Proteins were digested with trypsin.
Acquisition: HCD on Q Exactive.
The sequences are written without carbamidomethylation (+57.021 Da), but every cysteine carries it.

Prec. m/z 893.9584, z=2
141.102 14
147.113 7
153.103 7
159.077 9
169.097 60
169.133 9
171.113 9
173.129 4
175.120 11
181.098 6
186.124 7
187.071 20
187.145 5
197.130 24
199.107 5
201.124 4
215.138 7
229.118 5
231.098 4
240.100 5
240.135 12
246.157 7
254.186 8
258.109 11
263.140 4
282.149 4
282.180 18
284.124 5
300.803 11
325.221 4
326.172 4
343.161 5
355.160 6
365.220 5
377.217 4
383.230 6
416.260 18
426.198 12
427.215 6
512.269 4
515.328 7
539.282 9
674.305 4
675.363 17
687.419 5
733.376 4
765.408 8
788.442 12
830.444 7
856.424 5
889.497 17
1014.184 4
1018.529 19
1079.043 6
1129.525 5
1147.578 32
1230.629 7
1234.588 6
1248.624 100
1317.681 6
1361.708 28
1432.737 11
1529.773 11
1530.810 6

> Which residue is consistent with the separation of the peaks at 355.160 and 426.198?
Subtraction gives 71.038, which matches the residue mass of alanine (A) (71.037).

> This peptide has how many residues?
A total of 17 residues.

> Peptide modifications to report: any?
No, none.

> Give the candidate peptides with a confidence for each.
GEAPAITEETLCVGLAR
Confidence in the match: high

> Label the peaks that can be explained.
{"int(AP-CO)": 141.102, "a2": 159.077, "int(AP)": 169.097, "int(GL)": 171.113, "y1": 175.120, "b2": 187.071, "int(IT-CO)": 187.145, "int(IT-H2O)": 197.130, "int(IT)": 215.138, "int(TE)": 231.098, "b3-H2O": 240.100, "int(APA)": 240.135, "y2": 246.157, "b3": 258.109, "int(PAI)": 282.180, "b4": 355.160, "int(PAIT)": 383.230, "y4": 416.260, "b5": 426.198, "int(PAITE)": 512.269, "y5": 515.328, "b6": 539.282, "y6": 675.363, "y14(2+)": 765.408, "y7": 788.442, "y16-H2O(2+)": 856.424, "y8": 889.497, "y9": 1018.529, "y10": 1147.578, "y11-H2O": 1230.629, "y11": 1248.624, "y12": 1361.708, "y13": 1432.737, "y14": 1529.773}

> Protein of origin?
diphthine methyl ester synthase (Dph5, F7F6W5), residues 208 to 224.

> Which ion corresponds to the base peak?
m/z 1248.624 = y11; the last 11 residues (TEETLCVGLAR), charge 1+.

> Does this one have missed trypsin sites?
None present.